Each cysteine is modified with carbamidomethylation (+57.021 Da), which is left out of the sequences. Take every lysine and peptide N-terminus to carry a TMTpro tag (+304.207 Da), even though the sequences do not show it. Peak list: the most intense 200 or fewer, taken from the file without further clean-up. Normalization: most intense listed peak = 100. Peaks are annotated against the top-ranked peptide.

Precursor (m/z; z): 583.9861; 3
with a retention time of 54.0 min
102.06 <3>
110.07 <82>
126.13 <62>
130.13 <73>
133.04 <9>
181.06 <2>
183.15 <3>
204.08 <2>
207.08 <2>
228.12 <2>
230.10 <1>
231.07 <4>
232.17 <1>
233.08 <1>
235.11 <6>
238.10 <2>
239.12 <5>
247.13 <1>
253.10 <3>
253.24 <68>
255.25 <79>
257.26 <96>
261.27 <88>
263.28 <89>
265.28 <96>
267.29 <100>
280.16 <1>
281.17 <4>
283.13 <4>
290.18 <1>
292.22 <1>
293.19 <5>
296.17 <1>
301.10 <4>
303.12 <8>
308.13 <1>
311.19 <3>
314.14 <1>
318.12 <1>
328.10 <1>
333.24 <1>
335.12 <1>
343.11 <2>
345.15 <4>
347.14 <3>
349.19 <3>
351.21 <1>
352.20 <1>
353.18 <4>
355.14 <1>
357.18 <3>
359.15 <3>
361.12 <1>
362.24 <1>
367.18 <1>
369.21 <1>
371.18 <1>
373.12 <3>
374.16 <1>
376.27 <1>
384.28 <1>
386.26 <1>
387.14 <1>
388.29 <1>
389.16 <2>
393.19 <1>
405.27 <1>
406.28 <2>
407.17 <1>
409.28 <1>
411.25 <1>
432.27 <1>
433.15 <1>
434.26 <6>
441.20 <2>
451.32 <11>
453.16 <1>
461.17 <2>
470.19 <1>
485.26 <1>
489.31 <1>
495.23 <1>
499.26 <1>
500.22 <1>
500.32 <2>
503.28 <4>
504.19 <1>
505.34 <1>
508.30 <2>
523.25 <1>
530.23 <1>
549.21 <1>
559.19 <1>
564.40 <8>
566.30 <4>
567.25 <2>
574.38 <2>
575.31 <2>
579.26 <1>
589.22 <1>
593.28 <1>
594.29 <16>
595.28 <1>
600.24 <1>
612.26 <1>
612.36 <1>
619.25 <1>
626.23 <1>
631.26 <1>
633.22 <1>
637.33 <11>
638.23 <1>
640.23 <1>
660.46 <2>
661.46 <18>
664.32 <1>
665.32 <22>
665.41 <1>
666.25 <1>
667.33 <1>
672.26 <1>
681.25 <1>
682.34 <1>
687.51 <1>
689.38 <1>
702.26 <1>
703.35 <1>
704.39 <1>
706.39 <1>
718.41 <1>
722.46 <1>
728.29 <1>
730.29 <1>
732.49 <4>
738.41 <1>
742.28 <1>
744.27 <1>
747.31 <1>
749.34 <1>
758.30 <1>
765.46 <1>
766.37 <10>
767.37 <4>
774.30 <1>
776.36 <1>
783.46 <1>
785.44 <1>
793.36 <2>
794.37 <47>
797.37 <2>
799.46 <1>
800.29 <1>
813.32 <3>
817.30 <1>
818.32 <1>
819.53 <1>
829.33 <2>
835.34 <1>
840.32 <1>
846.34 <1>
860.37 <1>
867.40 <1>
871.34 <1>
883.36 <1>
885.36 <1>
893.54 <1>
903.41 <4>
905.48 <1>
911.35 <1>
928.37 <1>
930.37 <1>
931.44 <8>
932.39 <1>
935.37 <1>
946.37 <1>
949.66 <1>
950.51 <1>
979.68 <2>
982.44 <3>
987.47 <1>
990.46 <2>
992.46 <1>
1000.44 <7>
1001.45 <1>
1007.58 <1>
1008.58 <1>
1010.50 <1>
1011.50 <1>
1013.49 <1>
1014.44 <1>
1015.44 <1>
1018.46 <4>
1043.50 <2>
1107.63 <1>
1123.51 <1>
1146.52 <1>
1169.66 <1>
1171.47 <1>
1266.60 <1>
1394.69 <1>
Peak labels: immonium H = 110.07, tag reporter = 130.13, tag reporter = 126.13, b4+ = 794.37, b3+ = 665.32, y3+ = 661.46, b2+ = 594.29, y1+ = 451.32, a3+ = 637.33, a4+ = 766.37, y2+ = 564.40, b5+ = 931.44, b6-H2O+ = 1000.44, b1+ = 434.26, y4+ = 732.49, a2+ = 566.30, b6+ = 1018.46, a6+ = 990.46, b4-H2O+ = 776.36, internal CAE = 361.12, internal SAPI = 369.21, internal HSAP = 393.19, b6-H2O+ 13C = 1001.45, y5+ = 819.53
Sequence: ECAEHSAPIK, 99%
Mass error: -0.7 ppm | Share of listed intensity explained: 32% | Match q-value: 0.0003 | Precursor neutral mass: 1748.936 Da | Residues the ladder does not order: none

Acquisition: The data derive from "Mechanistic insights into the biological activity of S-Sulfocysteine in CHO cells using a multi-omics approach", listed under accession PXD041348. Derived from Cricetulus griseus. The sample: run type: fraction series; strain: CHO-K1 GS; material: cells; extract: tryptic peptides, high pH reversed-phase fraction; fraction: fraction 2. Protein cleavage by trypsin. The data come from timsTOF Pro.